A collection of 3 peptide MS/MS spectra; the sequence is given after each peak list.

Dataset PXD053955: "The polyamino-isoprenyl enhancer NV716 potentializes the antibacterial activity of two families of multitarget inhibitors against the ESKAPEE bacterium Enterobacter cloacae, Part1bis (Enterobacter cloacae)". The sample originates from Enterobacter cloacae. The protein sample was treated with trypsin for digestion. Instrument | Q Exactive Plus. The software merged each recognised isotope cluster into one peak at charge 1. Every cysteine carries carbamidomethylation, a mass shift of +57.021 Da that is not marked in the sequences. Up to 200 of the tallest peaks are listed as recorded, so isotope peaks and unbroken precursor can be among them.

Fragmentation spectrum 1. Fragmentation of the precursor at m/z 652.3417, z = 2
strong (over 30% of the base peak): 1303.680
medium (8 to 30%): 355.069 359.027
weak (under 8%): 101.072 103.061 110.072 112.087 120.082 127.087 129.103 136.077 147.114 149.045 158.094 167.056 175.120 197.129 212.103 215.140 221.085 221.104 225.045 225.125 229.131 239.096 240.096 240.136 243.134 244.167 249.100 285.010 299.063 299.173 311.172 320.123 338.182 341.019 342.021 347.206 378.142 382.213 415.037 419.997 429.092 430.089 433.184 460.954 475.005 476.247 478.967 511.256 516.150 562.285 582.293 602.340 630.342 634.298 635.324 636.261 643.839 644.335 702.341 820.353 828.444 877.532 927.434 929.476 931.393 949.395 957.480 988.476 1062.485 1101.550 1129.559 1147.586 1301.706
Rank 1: LGQFRPEETAR
Chance of being right: 90%
Intensity explained: 56%
Taxon: Enterobacter cloacae
Measured neutral mass: 1302.669 Da
Peak identities: 101.072 = Imm-Q, 112.087 = Imm-R-NH3, 120.082 = Imm-F, 158.094 = y1-NH3, 175.120 = y1, 229.131 = y2-NH3, 299.173 = b3, 347.206 = y3, 476.247 = y4, 602.340 = b5, 702.341 = y6, 828.444 = b7, 957.480 = b8, 988.476 = y8-NH3, 1129.559 = b10, 1303.680 = precursor

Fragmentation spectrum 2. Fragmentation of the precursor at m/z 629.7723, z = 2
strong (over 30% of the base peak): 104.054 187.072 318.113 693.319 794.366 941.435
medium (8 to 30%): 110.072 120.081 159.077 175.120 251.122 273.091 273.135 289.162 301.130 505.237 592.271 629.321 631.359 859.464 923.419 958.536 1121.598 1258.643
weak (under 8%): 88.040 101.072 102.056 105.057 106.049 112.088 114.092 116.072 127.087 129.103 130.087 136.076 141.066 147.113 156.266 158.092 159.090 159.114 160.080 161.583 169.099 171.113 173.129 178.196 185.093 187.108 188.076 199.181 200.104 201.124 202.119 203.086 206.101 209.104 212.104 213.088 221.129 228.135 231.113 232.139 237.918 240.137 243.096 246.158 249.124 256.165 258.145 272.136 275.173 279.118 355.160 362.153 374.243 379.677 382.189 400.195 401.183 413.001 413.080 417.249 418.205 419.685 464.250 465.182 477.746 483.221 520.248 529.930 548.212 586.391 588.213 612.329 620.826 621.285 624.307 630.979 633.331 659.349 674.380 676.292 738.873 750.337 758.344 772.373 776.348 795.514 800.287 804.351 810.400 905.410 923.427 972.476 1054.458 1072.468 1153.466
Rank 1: DAMFTTSSENR
Chance of being right: 99%
Intensity explained: 62%
Measured neutral mass: 1257.530 Da
Peak identities: 88.040 = a1, 102.056 = Imm-E, 104.054 = Imm-M, 105.057 = Imm-M iso1, 112.088 = Imm-R-NH3, 120.081 = Imm-F, 158.092 = y1-NH3, 159.077 = a2, 160.080 = a2 iso1, 175.120 = y1, 187.072 = b2, 188.076 = b2 iso1, 203.086 = internal-AM, 221.129 = internal-FT-CO, 231.113 = internal-FT-H2O, 249.124 = internal-FT, 251.122 = internal-MF-CO, 272.136 = y2-NH3, 279.118 = internal-MF, 289.162 = y2, 318.113 = b3, 400.195 = y3-H2O, 401.183 = y3-NH3, 418.205 = y3, 465.182 = b4, 505.237 = y4, 592.271 = y5, 676.292 = y6-NH3, 693.319 = y6, 776.348 = y7-H2O, 794.366 = y7, 923.419 = y8-H2O, 941.435 = y8, 1054.458 = y9-H2O, 1072.468 = y9

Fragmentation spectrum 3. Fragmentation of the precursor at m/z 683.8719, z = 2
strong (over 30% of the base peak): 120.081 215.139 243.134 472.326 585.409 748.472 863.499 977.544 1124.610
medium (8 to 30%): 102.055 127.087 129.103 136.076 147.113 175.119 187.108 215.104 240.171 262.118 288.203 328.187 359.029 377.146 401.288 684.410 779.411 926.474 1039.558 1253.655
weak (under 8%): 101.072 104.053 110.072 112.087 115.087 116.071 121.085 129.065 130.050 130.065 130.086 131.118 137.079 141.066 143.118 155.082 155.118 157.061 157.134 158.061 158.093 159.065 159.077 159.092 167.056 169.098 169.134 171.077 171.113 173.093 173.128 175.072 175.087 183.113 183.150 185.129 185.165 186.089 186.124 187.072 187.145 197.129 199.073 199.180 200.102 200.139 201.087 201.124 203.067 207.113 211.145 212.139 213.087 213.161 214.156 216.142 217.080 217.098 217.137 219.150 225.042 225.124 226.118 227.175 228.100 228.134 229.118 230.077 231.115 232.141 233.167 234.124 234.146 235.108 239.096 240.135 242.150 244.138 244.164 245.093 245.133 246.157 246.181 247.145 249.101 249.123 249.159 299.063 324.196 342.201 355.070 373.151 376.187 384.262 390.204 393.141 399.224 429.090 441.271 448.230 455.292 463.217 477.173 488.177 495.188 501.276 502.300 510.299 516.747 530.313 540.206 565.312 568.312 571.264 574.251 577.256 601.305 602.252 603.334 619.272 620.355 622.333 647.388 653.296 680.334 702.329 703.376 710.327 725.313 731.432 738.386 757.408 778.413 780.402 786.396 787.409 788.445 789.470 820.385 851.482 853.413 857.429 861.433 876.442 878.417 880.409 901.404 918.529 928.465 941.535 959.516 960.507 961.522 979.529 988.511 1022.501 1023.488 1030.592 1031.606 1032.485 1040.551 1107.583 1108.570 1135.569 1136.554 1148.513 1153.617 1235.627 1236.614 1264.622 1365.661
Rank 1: LEFNDYLALLR
Chance of being right: 99%
Intensity explained: 57%
Taxon: Enterobacter cloacae
Measured neutral mass: 1365.729 Da
Peak identities: 102.055 = Imm-E, 112.087 = Imm-R-NH3, 120.081 = Imm-F, 121.085 = Imm-F iso1, 136.076 = Imm-Y, 137.079 = Imm-Y iso1, 157.134 = internal-LA-CO, 158.093 = y1-NH3, 175.119 = y1, 185.129 = internal-LA, 199.180 = internal-LL-CO, 215.139 = a2, 216.142 = a2 iso1, 225.124 = b2-H2O, 227.175 = internal-LL, 230.077 = internal-ND, 234.124 = internal-FN-CO, 243.134 = b2, 244.138 = b2 iso1, 262.118 = internal-FN, 288.203 = y2, 377.146 = internal-FND, 384.262 = y3-NH3, 390.204 = b3, 393.141 = internal-NDY, 401.288 = y3, 463.217 = internal-DYLA, 472.326 = y4, 540.206 = internal-FNDY, 585.409 = y5, 602.252 = b5-NH3, 619.272 = b5, 748.472 = y6, 863.499 = y7, 960.507 = y8-NH3, 977.544 = y8, 1107.583 = y9-NH3, 1124.610 = y9, 1253.655 = y10